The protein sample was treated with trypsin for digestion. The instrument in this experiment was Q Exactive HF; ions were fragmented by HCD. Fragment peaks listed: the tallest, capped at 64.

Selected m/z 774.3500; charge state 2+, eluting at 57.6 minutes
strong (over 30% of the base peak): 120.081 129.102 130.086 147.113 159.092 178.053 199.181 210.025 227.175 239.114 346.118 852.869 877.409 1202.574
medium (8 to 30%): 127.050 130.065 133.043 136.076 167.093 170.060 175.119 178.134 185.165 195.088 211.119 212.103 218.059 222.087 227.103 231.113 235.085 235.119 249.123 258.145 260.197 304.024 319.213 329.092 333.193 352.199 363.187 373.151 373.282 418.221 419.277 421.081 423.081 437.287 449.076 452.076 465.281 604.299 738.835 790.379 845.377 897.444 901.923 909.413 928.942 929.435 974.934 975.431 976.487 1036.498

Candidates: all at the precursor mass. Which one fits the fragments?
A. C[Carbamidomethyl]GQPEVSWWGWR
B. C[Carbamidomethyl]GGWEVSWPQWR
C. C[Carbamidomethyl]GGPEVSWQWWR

A, that is, C[Carbamidomethyl]GQPEVSWWGWR. Series b and y, matched ions: 9 for A, 2 for B and 2 for C.

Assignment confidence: secure
Interpreted peaks:
133.043 a1
159.092 imm W
175.119 y1
218.059 b2
329.092 b3-NH3
346.118 b3
418.221 y3
604.299 y4
790.379 y5
877.409 y6
976.487 y7
1202.574 y9